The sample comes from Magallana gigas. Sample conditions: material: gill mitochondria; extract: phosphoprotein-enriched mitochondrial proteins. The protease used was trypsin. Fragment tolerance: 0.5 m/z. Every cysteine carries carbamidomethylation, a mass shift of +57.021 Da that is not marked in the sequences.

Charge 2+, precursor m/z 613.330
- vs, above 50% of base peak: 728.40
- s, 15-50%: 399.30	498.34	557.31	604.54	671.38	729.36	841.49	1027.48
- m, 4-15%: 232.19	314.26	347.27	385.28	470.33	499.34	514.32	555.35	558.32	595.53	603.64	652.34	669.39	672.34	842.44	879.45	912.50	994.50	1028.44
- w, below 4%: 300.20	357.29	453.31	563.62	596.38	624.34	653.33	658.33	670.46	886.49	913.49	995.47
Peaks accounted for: 232.19 -> y2 | 347.27 -> y3 | 557.31 -> y5 | 671.38 -> y6 | 728.40 -> y7 | 841.49 -> y8 | 912.50 -> y9 | 1027.48 -> y10 | 514.32 -> y10^2+ | 314.26 -> b3 | 385.28 -> b4 | 498.34 -> b5 | 555.35 -> b6 | 669.39 -> b7 | 879.45 -> b9 | 994.50 -> b10 | 652.34 -> b7-NH3 | 357.29 -> a4 | 470.33 -> a5 | 604.54 -> parent-H2O^2+ | 499.34 -> b5 isotope | 558.32 -> y5 isotope | 670.46 -> b7 isotope | 672.34 -> y6 isotope | 729.36 -> y7 isotope | 842.44 -> y8 isotope | 913.49 -> y9 isotope | 995.47 -> b10 isotope | 1028.44 -> y10 isotope
Rank 1: VVDALGNPIDGR
P(correct): 99%
Modified residues: none
Molecular formula: C52H88N16O18
Monoisotopic mass: 1224.6463 Da
Residues the ladder does not order: P8-I9, G11-R12